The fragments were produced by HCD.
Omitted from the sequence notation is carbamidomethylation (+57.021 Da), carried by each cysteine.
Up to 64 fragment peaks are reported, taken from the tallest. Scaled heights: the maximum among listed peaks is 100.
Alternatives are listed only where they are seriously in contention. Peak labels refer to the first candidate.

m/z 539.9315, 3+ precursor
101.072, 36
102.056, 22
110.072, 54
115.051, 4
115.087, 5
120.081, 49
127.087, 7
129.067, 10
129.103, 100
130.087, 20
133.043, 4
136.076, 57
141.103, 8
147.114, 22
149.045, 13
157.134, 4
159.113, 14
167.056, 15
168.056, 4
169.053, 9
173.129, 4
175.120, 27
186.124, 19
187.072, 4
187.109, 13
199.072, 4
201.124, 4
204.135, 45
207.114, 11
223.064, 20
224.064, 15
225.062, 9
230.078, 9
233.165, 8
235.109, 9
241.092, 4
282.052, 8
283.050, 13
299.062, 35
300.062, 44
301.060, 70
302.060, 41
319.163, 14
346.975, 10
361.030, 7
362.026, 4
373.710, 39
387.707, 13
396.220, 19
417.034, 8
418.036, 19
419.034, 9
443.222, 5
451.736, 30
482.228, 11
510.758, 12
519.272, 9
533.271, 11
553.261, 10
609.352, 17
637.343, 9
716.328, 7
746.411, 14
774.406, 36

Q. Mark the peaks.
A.
mz,ion
147.11,y1 +K
204.14,y2 +G
319.16,y3 +D
482.23,y4 +Y
553.26,y5 +A
716.33,y6 +Y
637.34,b5
774.41,b6 +H
387.71,b6 2+
451.74,b7 2+ +Q
533.27,b8 2+ +Y
129.10,y1-H2O
130.09,y1-NH3
186.12,y2-H2O
187.11,y2-NH3
443.22,b7-NH3 2+
233.17,a2
609.35,a5
746.41,a6
101.07,Imm-Q
110.07,Imm-H
120.08,Imm-F
136.08,Imm-Y

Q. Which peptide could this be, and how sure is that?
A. FLRGYHQYAYDGK (confident, 99%)

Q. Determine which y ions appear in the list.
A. y1, y2, y3, y4, y5 and y6.

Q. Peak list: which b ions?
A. b5, b6, b7 and b8.

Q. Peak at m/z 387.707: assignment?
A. At m/z 387.707: b6 2+, corresponding to the first 6 residues (FLRGYH), charge 2+.

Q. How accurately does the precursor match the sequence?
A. m/z calculated: 539.9318. Resulting error: -0.6 ppm.